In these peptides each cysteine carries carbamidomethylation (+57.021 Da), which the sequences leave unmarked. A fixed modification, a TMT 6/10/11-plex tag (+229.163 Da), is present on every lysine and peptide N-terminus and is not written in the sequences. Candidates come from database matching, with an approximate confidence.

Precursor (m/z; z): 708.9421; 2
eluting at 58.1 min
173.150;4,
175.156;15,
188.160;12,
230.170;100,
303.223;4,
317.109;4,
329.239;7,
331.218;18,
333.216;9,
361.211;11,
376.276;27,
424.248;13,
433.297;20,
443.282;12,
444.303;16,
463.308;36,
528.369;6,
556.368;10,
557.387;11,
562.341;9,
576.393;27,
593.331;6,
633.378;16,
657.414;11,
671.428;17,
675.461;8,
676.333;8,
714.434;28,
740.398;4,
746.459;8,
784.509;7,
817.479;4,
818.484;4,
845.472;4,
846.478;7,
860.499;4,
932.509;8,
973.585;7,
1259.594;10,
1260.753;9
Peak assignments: {"230.170": "tag ion", "376.276": "y1", "433.297": "y2", "331.218": "b1", "671.428": "b4", "633.378": "y4", "444.303": "b2", "557.387": "b3", "562.341": "y3", "746.459": "y5", "973.585": "y7", "784.509": "b5", "303.223": "a1", "860.499": "y6"}
Peptide call: TLLNLAEGK (99%)
Mods: only the fixed ones
Calculated mass: 1415.8754 Da
Precursor error: -4.0 ppm
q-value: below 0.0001
From protein: Annexin (anxa3b, A8E5E5)
Protein positions: 171-179

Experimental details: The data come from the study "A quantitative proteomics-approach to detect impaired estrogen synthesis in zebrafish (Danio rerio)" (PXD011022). The sample comes from Danio rerio. Sample conditions: material: testis; time: 21 days exposure. The proteins underwent trypsin digestion. The mass spectrometer was Q Exactive.